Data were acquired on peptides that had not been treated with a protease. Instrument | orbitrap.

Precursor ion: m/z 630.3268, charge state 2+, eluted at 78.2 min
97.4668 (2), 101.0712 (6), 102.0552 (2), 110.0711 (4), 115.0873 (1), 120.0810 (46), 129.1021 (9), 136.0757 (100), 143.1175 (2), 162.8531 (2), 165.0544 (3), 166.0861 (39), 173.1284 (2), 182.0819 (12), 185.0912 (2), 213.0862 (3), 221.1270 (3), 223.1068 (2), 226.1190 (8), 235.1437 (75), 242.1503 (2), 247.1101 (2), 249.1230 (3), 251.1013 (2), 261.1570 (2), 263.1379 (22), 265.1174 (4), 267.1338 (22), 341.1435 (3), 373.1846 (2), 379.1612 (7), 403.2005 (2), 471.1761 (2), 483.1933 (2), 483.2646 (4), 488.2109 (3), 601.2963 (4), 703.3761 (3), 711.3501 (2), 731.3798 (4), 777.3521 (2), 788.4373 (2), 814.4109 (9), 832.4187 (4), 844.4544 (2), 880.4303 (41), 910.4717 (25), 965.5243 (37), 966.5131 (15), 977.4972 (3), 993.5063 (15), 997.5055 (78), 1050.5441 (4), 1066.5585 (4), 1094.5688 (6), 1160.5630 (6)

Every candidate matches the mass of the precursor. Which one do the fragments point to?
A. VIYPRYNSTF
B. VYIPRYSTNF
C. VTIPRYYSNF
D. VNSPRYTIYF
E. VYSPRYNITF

Answer: E
Match counts for b and y ions: 5 for A, 5 for B, 3 for C, 3 for D and 9 for E.

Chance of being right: 99%
Annotated peaks: 120.0810 is immonium F; 136.0757 is immonium Y; 166.0861 is y_1; 185.0912 is SP internal; 223.1068 is YS-CO internal; 235.1437 is a_2; 249.1230 is y_2-H2O; 251.1013 is YS internal; 263.1379 is b_2; 267.1338 is y_2; 880.4303 is b_7; 910.4717 is y_7; 993.5063 is b_8; 997.5055 is y_8; 1066.5585 is a_9; 1094.5688 is b_9; 1160.5630 is y_9